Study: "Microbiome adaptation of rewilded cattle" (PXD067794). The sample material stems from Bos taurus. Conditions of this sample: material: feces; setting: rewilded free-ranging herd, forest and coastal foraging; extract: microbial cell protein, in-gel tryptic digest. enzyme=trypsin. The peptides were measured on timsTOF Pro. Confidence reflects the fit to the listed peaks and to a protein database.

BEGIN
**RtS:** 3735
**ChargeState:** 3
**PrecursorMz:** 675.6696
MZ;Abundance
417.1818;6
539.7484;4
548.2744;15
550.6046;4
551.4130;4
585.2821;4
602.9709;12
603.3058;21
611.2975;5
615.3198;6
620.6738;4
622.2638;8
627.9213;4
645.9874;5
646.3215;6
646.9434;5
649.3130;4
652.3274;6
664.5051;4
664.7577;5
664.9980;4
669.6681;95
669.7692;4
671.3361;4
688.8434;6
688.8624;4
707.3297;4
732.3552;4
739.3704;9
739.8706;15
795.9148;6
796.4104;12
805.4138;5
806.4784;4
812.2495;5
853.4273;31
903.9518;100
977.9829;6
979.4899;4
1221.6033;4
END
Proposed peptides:
- AFTDLTRPYS(fo)LFSYSTK, 0.80
Precursor neutral mass: 2023.987 Da
Peak assignments: y15^2+ (903.9518); prec-H2O^3+ (669.6681); y14^2+ (853.4273); y15^3+ iso1 (603.3058); y12^2+ iso1 (739.8706); b5 (548.2744); y15^3+ (602.9709); y12^2+ (739.3704); y13^2+ (795.9148); b4-H2O (417.1818); y11^2+ (688.8434); b7 (805.4138); b6 (649.3130); y5 (585.2821); y6 (732.3552)